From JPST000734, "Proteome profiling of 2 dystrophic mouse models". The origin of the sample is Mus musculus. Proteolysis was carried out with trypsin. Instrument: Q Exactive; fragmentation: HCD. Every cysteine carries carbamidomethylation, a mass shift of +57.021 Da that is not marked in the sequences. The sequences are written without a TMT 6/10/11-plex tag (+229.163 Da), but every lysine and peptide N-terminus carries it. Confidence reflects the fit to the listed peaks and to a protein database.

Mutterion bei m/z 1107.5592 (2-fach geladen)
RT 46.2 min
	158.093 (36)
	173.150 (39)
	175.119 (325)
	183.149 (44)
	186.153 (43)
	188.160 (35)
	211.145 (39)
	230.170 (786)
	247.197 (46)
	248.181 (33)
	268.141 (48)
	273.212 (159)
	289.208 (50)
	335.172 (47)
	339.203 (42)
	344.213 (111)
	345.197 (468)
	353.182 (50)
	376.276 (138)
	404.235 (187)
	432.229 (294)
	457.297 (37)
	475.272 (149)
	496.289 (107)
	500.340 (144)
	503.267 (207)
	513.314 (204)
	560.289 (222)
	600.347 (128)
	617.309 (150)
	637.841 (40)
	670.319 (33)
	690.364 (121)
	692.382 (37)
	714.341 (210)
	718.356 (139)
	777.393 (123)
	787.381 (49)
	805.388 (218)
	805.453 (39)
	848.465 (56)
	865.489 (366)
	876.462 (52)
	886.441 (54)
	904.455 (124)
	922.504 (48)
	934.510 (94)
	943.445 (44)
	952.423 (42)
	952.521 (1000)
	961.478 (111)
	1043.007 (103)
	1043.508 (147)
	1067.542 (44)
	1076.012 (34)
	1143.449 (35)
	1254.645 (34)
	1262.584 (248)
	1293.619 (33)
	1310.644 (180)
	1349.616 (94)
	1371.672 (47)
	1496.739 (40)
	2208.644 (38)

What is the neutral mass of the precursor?
First m/z − 1.00728, then × 2: 2213.104 Da.

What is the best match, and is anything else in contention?
N[Deamidated]SAGGTSVGWDSPPASPLQR (0.99)

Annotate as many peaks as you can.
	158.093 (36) y1-17
	173.150 (39) ?
	175.119 (325) y1
	183.149 (44) internal PL-28
	186.153 (43) ?
	188.160 (35) ?
	211.145 (39) internal PL
	230.170 (786) intact tag
	247.197 (46) ?
	248.181 (33) ?
	268.141 (48) ?
	273.212 (159) ?
	289.208 (50) ?
	335.172 (47) ?
	339.203 (42) internal PLQ
	344.213 (111) ?
	345.197 (468) b1
	353.182 (50) internal SPPA
	376.276 (138) ?
	404.235 (187) a2
	432.229 (294) b2
	457.297 (37) ?
	475.272 (149) a3
	496.289 (107) y4-17
	500.340 (144) ?
	503.267 (207) b3
	513.314 (204) y4
	560.289 (222) b4
	600.347 (128) y5
	617.309 (150) b5
	637.841 (40) ?
	670.319 (33) ?
	690.364 (121) a6
	692.382 (37) ?
	714.341 (210) ?
	718.356 (139) b6
	777.393 (123) a7
	787.381 (49) b7-18
	805.388 (218) b7
	805.453 (39) ?
	848.465 (56) y8-17
	865.489 (366) y8
	876.462 (52) a8
	886.441 (54) b8-18
	904.455 (124) b8
	922.504 (48) ?
	934.510 (94) y9-18
	943.445 (44) ?
	952.423 (42) ?
	952.521 (1000) y9
	961.478 (111) b9
	1043.007 (103) ?
	1043.508 (147) ?
	1067.542 (44) y10
	1076.012 (34) ?
	1143.449 (35) ?
	1254.645 (34) ?
	1262.584 (248) b11
	1293.619 (33) y12-17
	1310.644 (180) y12
	1349.616 (94) b12
	1371.672 (47) ?
	1496.739 (40) y14
	2208.644 (38) ?

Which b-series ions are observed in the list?
b1, b2, b3, b4, b5, b6, b7, b8, b9, b11 and b12.

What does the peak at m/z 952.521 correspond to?
m/z 952.521 is identified as y9, representing the last 9 residues (SPPASPLQR), charge 1+.

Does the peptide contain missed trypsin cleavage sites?
No missed sites.

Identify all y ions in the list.
y1, y4, y5, y8, y9, y10, y12 and y14.